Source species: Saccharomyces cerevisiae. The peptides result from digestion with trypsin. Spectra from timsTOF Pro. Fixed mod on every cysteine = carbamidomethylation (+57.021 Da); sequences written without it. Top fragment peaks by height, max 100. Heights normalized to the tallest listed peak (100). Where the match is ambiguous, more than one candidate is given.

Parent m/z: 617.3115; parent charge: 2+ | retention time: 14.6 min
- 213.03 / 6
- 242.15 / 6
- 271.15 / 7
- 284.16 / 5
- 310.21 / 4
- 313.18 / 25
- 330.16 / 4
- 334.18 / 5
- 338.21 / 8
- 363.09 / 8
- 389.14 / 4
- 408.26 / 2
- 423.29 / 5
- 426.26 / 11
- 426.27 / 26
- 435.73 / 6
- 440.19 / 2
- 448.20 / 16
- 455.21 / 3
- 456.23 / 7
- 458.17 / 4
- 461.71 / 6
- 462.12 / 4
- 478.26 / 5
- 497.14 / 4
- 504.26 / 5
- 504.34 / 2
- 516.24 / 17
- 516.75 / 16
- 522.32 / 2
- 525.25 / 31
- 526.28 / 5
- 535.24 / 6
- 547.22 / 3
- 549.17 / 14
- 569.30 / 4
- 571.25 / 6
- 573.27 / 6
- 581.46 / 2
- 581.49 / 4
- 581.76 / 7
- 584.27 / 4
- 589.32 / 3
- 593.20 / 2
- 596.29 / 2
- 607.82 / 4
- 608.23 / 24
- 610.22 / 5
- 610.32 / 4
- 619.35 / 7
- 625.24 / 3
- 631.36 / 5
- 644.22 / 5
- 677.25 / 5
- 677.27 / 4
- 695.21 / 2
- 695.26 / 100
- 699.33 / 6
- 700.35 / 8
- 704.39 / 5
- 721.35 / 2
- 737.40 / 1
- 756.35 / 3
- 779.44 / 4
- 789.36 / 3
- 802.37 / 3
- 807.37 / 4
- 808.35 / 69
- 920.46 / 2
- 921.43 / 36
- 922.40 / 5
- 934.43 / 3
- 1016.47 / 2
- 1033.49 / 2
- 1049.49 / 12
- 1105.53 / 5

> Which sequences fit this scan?
ALQLISCDADK (high, 99%)

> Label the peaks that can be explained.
[(242.15, "internal-LQ"), (313.18, "b3"), (363.09, "internal-SCD"), (408.26, "b4-H2O"), (426.27, "b4"), (448.20, "y4"), (462.12, "internal-CDAD"), (516.24, "y9-H2O++"), (522.32, "b5-NH3"), (525.25, "y9++"), (573.27, "y10-NH3++"), (608.23, "y5"), (677.25, "y6-H2O"), (695.26, "y6"), (808.35, "y7"), (921.43, "y8"), (1049.49, "y9")]

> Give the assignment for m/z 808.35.
Identity of m/z 808.35: y7 - the last 7 residues (ISCDADK), charge 1+.

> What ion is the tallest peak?
m/z 695.26 = y6; the last 6 residues (SCDADK), charge 1+.